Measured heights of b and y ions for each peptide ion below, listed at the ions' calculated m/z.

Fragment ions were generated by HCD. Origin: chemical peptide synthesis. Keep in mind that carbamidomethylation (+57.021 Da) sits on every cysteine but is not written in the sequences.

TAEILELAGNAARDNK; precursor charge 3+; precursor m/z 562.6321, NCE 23
[147.113,1] "y1"
[173.092,37] "b2"
[261.156,5] "y2"
[302.135,24] "b3"
[376.183,1] "y3"
[394.704,1] "y7++"
[415.219,10] "b4"
[423.215,6] "y8++"
[458.733,8] "y9++"
[515.275,13] "y10++"
[528.303,4] "b5"
[532.284,1] "y4"
[579.797,31] "y11++"
[603.321,1] "y5"
[636.339,62] "y12++"
[657.345,2] "b6"
[674.358,1] "y6"
[692.881,42] "y13++"
[757.402,100] "y14++"
[770.429,1] "b7"
[788.401,1] "y7"
[792.921,10] "y15++"
[841.467,1] "b8"
[845.422,1] "y8"
[916.460,1] "y9"
[1012.531,1] "b10"
[1029.544,1] "y10"

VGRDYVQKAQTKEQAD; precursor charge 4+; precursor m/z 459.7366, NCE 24
[134.045,37] "y1"
[157.097,1] "b2"
[205.082,8] "y2"
[214.616,5] "b4++"
[296.148,3] "b5++"
[345.682,6] "b6++"
[409.711,5] "b7++"
[416.223,2] "b11+++"
[428.225,5] "b4"
[473.759,1] "b8++"
[501.935,4] "b13+++"
[509.277,3] "b9++"
[509.762,7] "y9++"
[544.622,16] "b14+++"
[560.616,2] "y14+++"
[568.301,32] "b15+++"
[573.307,6] "b10++"
[573.791,31] "y10++"
[579.624,100] "y15+++"
[590.278,2] "y5"
[591.289,25] "b5"
[623.325,10] "y11++"
[623.831,12] "b11++"
[687.878,2] "b12++"
[690.357,6] "b6"
[691.326,5] "y6"
[704.857,3] "y12++"
[752.399,2] "b13++"
[818.416,4] "b7"
[819.384,4] "y7"
[890.421,3] "y8"
[946.510,2] "b8"

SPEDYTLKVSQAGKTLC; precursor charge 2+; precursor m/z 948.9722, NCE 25
[179.048,16] "y1"
[185.092,4] "b2"
[292.133,9] "y2"
[314.135,4] "b3"
[393.180,10] "y3"
[429.162,15] "b4"
[521.275,7] "y4"
[578.297,15] "y5"
[592.225,10] "b5"
[649.334,15] "y6"
[693.273,10] "b6"
[734.895,14] "y13++"
[752.886,25] "b14++"
[777.392,4] "y7"
[792.409,14] "y14++"
[803.410,50] "b15++"
[806.357,14] "b7"
[856.930,10] "y15++"
[859.952,100] "b16++"
[864.424,31] "y8"
[905.456,7] "y16++"
[934.452,19] "b8"
[963.493,20] "y9"
[1033.520,23] "b9"
[1091.588,24] "y10"
[1120.552,8] "b10"
[1204.672,9] "y11"
[1248.611,9] "b11"
[1305.719,9] "y12"
[1319.648,11] "b12"
[1376.669,4] "b13"
[1468.783,4] "y13"
[1504.764,9] "b14"